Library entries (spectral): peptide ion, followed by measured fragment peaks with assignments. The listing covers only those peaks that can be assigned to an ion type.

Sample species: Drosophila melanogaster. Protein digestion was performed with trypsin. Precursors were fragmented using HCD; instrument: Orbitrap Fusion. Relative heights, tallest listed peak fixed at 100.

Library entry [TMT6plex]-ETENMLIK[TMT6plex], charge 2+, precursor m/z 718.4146
230.171 [100] <intact tag>
246.091 [2] <int(NM)>
331.219 [19] <a1>
345.141 [4] <int(TEN)>
359.176 [2] <int(NML)>
359.214 [33] <b1>
376.276 [65] <y1>
432.267 [5] <a2>
460.262 [12] <b2>
476.182 [3] <int(TENM)>
489.361 [30] <y2>
561.310 [8] <a3>
589.305 [19] <b3>
602.446 [19] <y3>
675.353 [6] <a4>
703.349 [35] <b4>
709.413 [8] <precursor-H2O^2+>
709.907 [12] <precursor-NH3^2+>
733.487 [10] <y4>
806.394 [14] <a5>
830.504 [2] <y5-NH3>
834.390 [40] <b5>
847.530 [11] <y5>
919.479 [6] <a6>
947.474 [34] <b6>
976.573 [5] <y6>
1032.565 [2] <a7>
1060.558 [15] <b7>
1077.623 [10] <y7>
Confidence: 99%